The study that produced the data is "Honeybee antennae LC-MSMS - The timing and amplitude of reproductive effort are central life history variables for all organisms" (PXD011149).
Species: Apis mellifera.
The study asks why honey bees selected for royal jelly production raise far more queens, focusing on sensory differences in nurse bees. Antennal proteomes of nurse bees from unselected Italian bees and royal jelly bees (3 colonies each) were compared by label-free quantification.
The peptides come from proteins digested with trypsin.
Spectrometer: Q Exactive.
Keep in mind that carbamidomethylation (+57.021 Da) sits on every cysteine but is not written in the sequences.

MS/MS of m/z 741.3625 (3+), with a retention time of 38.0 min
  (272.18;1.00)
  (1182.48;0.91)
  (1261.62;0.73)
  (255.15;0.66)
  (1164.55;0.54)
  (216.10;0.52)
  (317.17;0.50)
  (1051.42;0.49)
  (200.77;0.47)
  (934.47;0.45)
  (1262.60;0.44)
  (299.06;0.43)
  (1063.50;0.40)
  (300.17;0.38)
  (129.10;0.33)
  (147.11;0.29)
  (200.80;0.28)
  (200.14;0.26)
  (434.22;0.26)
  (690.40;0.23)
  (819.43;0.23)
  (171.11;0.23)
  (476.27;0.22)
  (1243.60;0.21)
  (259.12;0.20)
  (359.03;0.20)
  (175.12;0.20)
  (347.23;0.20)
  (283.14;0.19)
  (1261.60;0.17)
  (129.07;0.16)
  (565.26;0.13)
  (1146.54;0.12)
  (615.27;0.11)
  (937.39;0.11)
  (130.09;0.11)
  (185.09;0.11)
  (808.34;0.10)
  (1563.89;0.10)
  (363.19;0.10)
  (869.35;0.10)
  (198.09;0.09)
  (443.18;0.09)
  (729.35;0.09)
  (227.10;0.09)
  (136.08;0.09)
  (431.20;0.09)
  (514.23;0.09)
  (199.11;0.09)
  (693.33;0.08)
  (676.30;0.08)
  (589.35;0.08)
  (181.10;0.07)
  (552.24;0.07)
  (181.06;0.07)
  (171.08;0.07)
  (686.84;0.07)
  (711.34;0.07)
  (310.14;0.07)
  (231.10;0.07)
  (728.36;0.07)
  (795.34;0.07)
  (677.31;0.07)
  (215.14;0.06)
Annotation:
  147.11 y1 +K
  347.23 y3 +SL
  476.27 y4 +E
  589.35 y5 +I
  690.40 y6 +T
  819.43 y7 +E
  934.47 y8 +D
  1063.50 y9 +E
  1164.55 y10 +T
  1261.62 y11 +P
  216.10 b2 +TN
  129.10 y1-H2O
  130.09 y1-NH3
  1146.54 y10-H2O
  1243.60 y11-H2O
  686.84 y12-NH3++
  198.09 b2-H2O
  514.23 b5-H2O
  615.27 b6-H2O
  728.36 b7-H2O
  729.35 b7-NH3
  443.18 int. PTED
Best match: TNSQTTLSQPTEDETIESLK (very strong, 99%)
Calculated mass: 2221.0598 Da | Precursor mass error: +2.7 ppm | Intensity explained: 36% | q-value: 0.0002 | Protein match: Proteasome activator complex subunit 4A (725550, A0A7M7FYK8) | Residues: 1084-1103